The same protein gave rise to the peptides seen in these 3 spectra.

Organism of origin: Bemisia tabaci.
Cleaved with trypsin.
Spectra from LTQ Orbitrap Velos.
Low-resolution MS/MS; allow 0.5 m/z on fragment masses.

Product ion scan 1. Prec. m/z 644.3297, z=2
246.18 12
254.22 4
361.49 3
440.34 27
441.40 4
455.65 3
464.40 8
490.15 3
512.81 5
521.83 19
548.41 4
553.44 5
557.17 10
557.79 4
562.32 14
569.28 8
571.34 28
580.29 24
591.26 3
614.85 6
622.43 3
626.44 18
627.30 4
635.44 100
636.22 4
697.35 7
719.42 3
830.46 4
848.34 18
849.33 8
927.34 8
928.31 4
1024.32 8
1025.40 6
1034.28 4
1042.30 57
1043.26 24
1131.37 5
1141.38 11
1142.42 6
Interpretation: RPADEKTEDVK 99%
Peak identities:
246.18 12 y2
254.22 4 b2
361.49 3 unassigned
440.34 27 b4
441.40 4 b4 13C
455.65 3 unassigned
464.40 8 unassigned
490.15 3 y4
512.81 5 unassigned
521.83 19 b9 2+
548.41 4 unassigned
553.44 5 unassigned
557.17 10 y10-H2O 2+
557.79 4 unassigned
562.32 14 b10-H2O 2+
569.28 8 b5
571.34 28 b10 2+
580.29 24 unassigned
591.26 3 y5
614.85 6 unassigned
622.43 3 unassigned
626.44 18 unassigned
627.30 4 unassigned
635.44 100 precursor-H2O 2+
636.22 4 unassigned
697.35 7 b6
719.42 3 y6
830.46 4 y7-H2O
848.34 18 y7
849.33 8 y7 13C
927.34 8 b8
928.31 4 b8 13C
1024.32 8 b9-H2O
1025.40 6 unassigned
1034.28 4 y9
1042.30 57 b9
1043.26 24 b9 13C
1131.37 5 y10
1141.38 11 b10
1142.42 6 b10 13C

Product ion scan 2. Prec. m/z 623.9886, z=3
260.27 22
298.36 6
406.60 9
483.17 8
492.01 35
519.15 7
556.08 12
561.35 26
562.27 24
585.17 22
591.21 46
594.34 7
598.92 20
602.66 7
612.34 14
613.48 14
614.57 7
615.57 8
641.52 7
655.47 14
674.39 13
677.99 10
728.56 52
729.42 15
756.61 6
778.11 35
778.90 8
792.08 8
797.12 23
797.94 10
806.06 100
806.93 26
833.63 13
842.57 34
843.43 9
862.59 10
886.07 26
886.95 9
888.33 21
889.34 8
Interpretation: VSEVTEKDGNHITAEIK 99%
Peak identities:
260.27 22 y2
298.36 6 unassigned
406.60 9 unassigned
483.17 8 unassigned
492.01 35 y9 2+
519.15 7 y14 3+
556.08 12 unassigned
561.35 26 y5
562.27 24 unassigned
585.17 22 unassigned
591.21 46 y16 3+
594.34 7 unassigned
598.92 20 b11 2+
602.66 7 unassigned
612.34 14 unassigned
613.48 14 y11 2+
614.57 7 unassigned
615.57 8 unassigned
641.52 7 unassigned
655.47 14 b12 2+
674.39 13 y6
677.99 10 y12 2+
728.56 52 y13 2+
729.42 15 unassigned
756.61 6 unassigned
778.11 35 y14 2+
778.90 8 unassigned
792.08 8 unassigned
797.12 23 b15-H2O 2+
797.94 10 unassigned
806.06 100 b15 2+
806.93 26 unassigned
833.63 13 y15-H2O 2+
842.57 34 y15 2+
843.43 9 unassigned
862.59 10 b16 2+
886.07 26 y16 2+
886.95 9 unassigned
888.33 21 b8
889.34 8 b8 13C

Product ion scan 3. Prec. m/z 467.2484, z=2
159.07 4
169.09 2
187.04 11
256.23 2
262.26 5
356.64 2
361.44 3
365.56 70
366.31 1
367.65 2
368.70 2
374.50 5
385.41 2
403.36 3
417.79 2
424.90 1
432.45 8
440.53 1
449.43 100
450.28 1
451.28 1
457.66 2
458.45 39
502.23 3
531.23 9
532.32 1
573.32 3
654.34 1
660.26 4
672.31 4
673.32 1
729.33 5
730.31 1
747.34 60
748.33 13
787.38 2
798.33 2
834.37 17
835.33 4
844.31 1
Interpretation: VSSEVAVDK 99%
Peak identities:
159.07 4 a2
169.09 2 b2-H2O
187.04 11 b2
256.23 2 unassigned
262.26 5 y2
356.64 2 unassigned
361.44 3 unassigned
365.56 70 unassigned
366.31 1 unassigned
367.65 2 unassigned
368.70 2 unassigned
374.50 5 y7 2+
385.41 2 unassigned
403.36 3 b4
417.79 2 unassigned
424.90 1 unassigned
432.45 8 y4
440.53 1 unassigned
449.43 100 unassigned
450.28 1 unassigned
451.28 1 unassigned
457.66 2 unassigned
458.45 39 precursor-H2O 2+
502.23 3 b5
531.23 9 y5
532.32 1 y5 13C
573.32 3 b6
654.34 1 unassigned
660.26 4 y6
672.31 4 b7
673.32 1 b7 13C
729.33 5 y7-H2O
730.31 1 unassigned
747.34 60 y7
748.33 13 y7 13C
787.38 2 b8
798.33 2 unassigned
834.37 17 y8
835.33 4 y8 13C
844.31 1 unassigned

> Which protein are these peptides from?
Putative glutamic acid-rich protein (A0A7S5HG48).

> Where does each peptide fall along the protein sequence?
VSSEVAVDK (4-12), VSEVTEKDGNHITAEIK (13-29), RPADEKTEDVK (33-43).

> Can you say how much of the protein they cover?
Together they cover 37 out of 102 residues (36%).